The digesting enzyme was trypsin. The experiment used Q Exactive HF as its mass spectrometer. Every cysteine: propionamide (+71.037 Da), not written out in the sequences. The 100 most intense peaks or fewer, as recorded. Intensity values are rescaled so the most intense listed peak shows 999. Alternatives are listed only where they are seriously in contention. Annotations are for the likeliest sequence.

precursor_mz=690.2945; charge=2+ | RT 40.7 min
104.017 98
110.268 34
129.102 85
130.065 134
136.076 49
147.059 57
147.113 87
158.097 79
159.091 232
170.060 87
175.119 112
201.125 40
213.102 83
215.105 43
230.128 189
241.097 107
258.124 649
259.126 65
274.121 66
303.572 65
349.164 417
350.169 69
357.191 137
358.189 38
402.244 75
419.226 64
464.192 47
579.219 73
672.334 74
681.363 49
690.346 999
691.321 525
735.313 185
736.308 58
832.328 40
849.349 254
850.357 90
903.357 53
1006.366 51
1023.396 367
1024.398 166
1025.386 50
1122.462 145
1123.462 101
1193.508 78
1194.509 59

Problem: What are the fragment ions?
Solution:
| m/z | ion |
|---|---|
| 159.091 | Imm-W |
| 175.119 | y1 |
| 230.128 | a2 |
| 258.124 | b2 |
| 259.126 | b2 isotope |
| 274.121 | VC internal |
| 349.164 | y2 |
| 350.169 | y2 isotope |
| 357.191 | b3 |
| 464.192 | y3 |
| 579.219 | y4 |
| 735.313 | y6 |
| 832.328 | y7-17 |
| 849.349 | y7 |
| 850.357 | y7 isotope |
| 1006.366 | y8-17 |
| 1023.396 | y8 |
| 1024.398 | y8 isotope |
| 1122.462 | y9 |
| 1123.462 | y9 isotope |
| 1193.508 | y10 |
| 1194.509 | y10 isotope |

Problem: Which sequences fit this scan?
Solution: WAVCNGVDDCR 99%